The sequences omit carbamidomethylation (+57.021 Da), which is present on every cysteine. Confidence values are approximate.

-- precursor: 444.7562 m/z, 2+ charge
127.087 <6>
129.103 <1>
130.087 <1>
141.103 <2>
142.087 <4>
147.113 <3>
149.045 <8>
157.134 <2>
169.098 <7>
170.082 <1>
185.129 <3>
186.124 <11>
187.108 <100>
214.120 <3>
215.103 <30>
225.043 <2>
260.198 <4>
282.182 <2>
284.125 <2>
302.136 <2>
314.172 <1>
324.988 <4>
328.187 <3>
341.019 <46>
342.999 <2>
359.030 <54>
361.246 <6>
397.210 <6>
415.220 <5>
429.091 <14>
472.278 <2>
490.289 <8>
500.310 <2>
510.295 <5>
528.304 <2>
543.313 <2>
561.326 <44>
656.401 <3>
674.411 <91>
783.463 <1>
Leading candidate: N[Deamidated]VIAETIK (firm)
Mods: deamidation on N1; Theoretical neutral mass: 887.4964 Da; Error: +1.6 ppm; Cleavages seen: 6 of 7; Observed mass: 887.498 Da
Annotation:
127.087 <6> ?
129.103 <1> y1-18
130.087 <1> y1-17
141.103 <2> ?
142.087 <4> ?
147.113 <3> y1
149.045 <8> ?
157.134 <2> int IA-28
169.098 <7> ?
170.082 <1> ?
185.129 <3> int IA
186.124 <11> ?
187.108 <100> a2
214.120 <3> ?
215.103 <30> b2
225.043 <2> ?
260.198 <4> y2
282.182 <2> ?
284.125 <2> int AET-18
302.136 <2> int AET
314.172 <1> int IAE
324.988 <4> ?
328.187 <3> b3
341.019 <46> ?
342.999 <2> ?
359.030 <54> ?
361.246 <6> y3
397.210 <6> ?
415.220 <5> int IAET
429.091 <14> ?
472.278 <2> y4-18
490.289 <8> y4
500.310 <2> ?
510.295 <5> ?
528.304 <2> ?
543.313 <2> y5-18
561.326 <44> y5
656.401 <3> y6-18
674.411 <91> y6
783.463 <1> ?

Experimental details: The biological material was derived from Homo sapiens. Digestion: trypsin. Note that fragmentation was by HCD.